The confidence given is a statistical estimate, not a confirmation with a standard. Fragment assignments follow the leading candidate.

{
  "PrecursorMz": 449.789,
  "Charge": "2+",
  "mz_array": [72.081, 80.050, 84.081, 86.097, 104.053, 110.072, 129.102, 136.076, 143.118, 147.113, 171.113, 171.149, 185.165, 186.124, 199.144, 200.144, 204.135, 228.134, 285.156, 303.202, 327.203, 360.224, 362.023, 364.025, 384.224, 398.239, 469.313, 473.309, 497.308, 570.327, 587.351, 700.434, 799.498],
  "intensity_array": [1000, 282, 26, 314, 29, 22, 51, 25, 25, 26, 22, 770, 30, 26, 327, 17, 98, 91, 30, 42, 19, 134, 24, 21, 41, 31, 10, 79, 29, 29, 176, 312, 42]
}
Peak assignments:
147.113 → y1 +K
204.135 → y2 +G
303.202 → y3 +V
360.224 → y4 +G
473.309 → y5 +I
587.351 → y6 +N
700.434 → y7 +I
799.498 → y8 +V
199.144 → b2 +VV
129.102 → y1-H2O
186.124 → y2-H2O
570.327 → y6-NH3
171.149 → a2
143.118 → int(IG-CO)
171.113 → int(IG)
228.134 → int(IN)
285.156 → int(NIG)
327.203 → int(VIN)
384.224 → int(NIGV)
398.239 → int(INIG)
72.081 → imm. V
84.081 → imm. K-NH3
86.097 → imm. L/I
Likeliest peptide: VVINIGVGK (confident, 99%)
Modifications: none
Elemental formula: C41H75N11O11
Bonds covered: 8 of 8
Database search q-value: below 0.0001
Observed mass: 897.563 Da
Order not fixed by the main ion series: none

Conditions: Sample from Nitrososphaera viennensis EN76. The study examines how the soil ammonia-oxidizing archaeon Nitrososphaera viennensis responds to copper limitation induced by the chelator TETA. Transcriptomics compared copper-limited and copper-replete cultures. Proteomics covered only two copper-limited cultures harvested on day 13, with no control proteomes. The sample: strain: EN76; material: cells; treatment: copper limitation (TETA chelator); time: 13 days; extract: TRIzol protein extract. The enzyme used for digestion was trypsin. What were the spectra measured on? Q Exactive Plus. Fragment peaks have been charge-reduced to 1+ wherever their charge could be determined.